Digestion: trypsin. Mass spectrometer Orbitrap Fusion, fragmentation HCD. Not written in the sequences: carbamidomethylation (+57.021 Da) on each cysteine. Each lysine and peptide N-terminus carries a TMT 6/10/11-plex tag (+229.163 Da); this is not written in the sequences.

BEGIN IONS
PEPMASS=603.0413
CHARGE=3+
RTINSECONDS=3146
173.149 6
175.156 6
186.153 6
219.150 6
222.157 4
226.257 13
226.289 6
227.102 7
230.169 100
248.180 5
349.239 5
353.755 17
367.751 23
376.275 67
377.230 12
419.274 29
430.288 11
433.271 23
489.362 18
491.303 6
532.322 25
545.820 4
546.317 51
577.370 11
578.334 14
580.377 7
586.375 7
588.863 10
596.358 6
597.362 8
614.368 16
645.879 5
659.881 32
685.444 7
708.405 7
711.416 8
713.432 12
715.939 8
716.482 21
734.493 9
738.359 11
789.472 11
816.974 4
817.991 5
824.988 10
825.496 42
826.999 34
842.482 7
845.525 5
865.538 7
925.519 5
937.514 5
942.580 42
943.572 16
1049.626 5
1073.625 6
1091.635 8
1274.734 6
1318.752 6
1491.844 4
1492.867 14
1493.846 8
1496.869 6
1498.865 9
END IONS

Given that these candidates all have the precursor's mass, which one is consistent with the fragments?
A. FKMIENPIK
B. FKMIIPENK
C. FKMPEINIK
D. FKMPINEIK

It is C, FKMPEINIK. Matched b and y ion counts: 11 for A, 8 for B, 15 for C and 12 for D.

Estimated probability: 99%
Explained peaks: whole tag = 230.17 | a1 = 349.24 | b2(2+) = 367.75 | y1 = 376.28 | b3(2+) = 433.27 | y2 = 489.36 | b5(2+) = 546.32 | y3-NH3 = 586.38 | precursor-NH3(3+) = 597.36 | b7(2+) = 659.88 | y8(2+) = 715.94 | y4 = 716.48 | b2 = 734.49 | y5 = 845.53 | b3 = 865.54 | y6 = 942.58 | y7 = 1073.63 | b5 = 1091.64 | b7 = 1318.75